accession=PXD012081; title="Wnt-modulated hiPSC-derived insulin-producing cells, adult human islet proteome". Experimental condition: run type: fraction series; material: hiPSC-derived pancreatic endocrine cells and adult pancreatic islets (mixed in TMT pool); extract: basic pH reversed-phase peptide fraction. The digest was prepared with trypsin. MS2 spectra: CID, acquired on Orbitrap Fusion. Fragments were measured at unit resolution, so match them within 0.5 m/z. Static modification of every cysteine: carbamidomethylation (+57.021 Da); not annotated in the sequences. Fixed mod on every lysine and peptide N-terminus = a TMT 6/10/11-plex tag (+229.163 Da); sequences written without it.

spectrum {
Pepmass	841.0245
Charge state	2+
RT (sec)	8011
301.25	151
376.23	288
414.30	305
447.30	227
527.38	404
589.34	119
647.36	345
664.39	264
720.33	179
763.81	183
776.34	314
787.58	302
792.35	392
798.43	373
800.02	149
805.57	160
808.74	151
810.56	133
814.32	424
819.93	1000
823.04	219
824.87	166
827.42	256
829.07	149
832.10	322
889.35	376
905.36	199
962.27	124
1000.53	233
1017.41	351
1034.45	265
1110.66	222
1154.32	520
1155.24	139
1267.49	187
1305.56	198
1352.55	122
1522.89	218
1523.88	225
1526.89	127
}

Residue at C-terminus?
Lysine [K].

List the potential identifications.
- ALLHQLESLAK, 0.99

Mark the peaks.
301.25 b1 | 376.23 y1 | 414.30 b2 | 447.30 y2 | 527.38 b3 | 647.36 y4 | 664.39 b4 | 776.34 y5 | 792.35 b5 | 832.10 prec-H2O++ | 889.35 y6 | 905.36 b6 | 1000.53 y7-NH3 | 1017.41 y7 | 1034.45 b7 | 1154.32 y8 | 1155.24 y8 isotope | 1267.49 y9 | 1305.56 b10

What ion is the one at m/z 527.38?
For m/z 527.38, the assignment is b3: the first 3 residues (ALL), charge 1+.

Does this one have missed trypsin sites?
The peptide contains none.

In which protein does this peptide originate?
Transcription intermediary factor 1-alpha (TRIM24, O15164), residues 326 to 336.

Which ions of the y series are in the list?
y1, y2, y4, y5, y6, y7, y8 and y9.